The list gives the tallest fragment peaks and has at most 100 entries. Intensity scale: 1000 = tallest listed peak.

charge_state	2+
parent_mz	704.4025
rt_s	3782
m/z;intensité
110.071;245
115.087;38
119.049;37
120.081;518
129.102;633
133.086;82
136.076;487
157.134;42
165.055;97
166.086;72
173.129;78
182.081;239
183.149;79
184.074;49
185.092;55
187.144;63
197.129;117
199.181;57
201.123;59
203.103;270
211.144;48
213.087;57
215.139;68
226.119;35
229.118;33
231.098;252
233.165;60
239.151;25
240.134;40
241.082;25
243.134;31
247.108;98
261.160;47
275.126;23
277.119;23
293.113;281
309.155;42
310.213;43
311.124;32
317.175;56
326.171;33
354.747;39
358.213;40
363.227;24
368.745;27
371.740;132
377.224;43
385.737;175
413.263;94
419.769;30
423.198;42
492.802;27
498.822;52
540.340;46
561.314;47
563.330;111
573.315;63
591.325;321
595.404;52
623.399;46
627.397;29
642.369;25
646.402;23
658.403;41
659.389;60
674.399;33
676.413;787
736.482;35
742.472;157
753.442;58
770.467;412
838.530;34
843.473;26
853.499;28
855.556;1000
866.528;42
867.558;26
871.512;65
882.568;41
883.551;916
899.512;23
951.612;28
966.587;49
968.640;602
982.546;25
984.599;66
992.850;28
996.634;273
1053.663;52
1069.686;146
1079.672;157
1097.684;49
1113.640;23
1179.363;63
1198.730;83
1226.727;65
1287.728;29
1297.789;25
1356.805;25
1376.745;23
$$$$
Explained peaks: 182.081 [y_1 +Y]; 311.124 [y_2 +E]; 413.263 [b_3 +KQR]; 623.399 [b_5 +PI]; 770.467 [b_6 +F]; 385.737 [b_6^2+]; 883.551 [b_7 +I]; 996.634 [b_8 +I]; 498.822 [b_8^2+]; 1097.684 [b_9 +T]; 1226.727 [b_10 +E]; 293.113 [y_2-18]; 239.151 [b_2-18]; 240.134 [b_2-17]; 753.442 [b_6-17]; 377.224 [b_6-17^2+]; 866.528 [b_7-17]; 1079.672 [b_9-18]; 540.340 [b_9-18^2+]; 595.404 [a_5]; 742.472 [a_6]; 855.556 [a_7]; 968.640 [a_8]; 1069.686 [a_9]; 1198.730 [a_10]; 358.213 [int PIF]; 120.081 [imm(F)]; 136.076 [imm(Y)]
Top candidate: KQRPIFIITEY
Reliability: very strong
Modifications: none
Elemental formula: C67H106N16O17
Mass error: -1.2 ppm
Share of listed intensity explained: 52%
Bond coverage: 7 of 10
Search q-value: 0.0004
Measured neutral mass: 1406.790 Da
Order not fixed by the main ion series: K1-R3, P4-I5

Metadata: Organism(s): Homo sapiens. Conditions of this sample: material: lung tumor tissue; clinical group: non-small cell lung carcinoma; extract: MHC class I immunoprecipitation (W6/32), eluted peptides. Sample preparation did not include digestion with a protease. Mass spectrometer: orbitrap.